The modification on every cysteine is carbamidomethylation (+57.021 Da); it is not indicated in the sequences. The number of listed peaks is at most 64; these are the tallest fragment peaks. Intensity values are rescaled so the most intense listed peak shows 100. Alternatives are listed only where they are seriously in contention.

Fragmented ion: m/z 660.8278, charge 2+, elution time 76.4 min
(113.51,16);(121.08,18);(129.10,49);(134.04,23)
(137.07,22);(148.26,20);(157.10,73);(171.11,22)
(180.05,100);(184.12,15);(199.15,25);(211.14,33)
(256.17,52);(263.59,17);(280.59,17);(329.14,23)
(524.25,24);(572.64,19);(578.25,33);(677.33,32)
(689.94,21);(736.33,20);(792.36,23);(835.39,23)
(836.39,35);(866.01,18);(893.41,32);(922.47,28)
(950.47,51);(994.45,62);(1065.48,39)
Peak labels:
y5	578.25
y6 +V	677.33
y7 +D	792.36
y8 +T	893.41
y9 +T	994.45
y10 +A	1065.48
b2 +GV	157.10
b3 +V	256.17
y10-H2O 2+	524.25
a2	129.10
internal-VA	171.11
internal-VV	199.15
Candidate: GVVATTDVAEACK
Estimated confidence: 99%
Formula: C54H93N15O21S
Theoretical neutral mass: 1319.6391 Da
Mass error: +1.5 ppm
Intensity explained: 47%
Backbone bonds with an ion: 7 of 12
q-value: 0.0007
From protein: Malate dehydrogenase (LOC112273839, A9TI25)
Taxon: Physcomitrium patens
Neutral mass: 1319.641 Da

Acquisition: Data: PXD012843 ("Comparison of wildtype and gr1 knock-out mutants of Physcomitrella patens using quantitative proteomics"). The biological source of the sample is Physcomitrium patens. Sample details: material: protonema; treatment: high light; time: 1 h; mixed genotypes: wild type background (plastid roGFP2 sensor line) and gr1 knockout. Digestion of the proteins employed trypsin. Fragmentation: HCD; instrument: Q Exactive.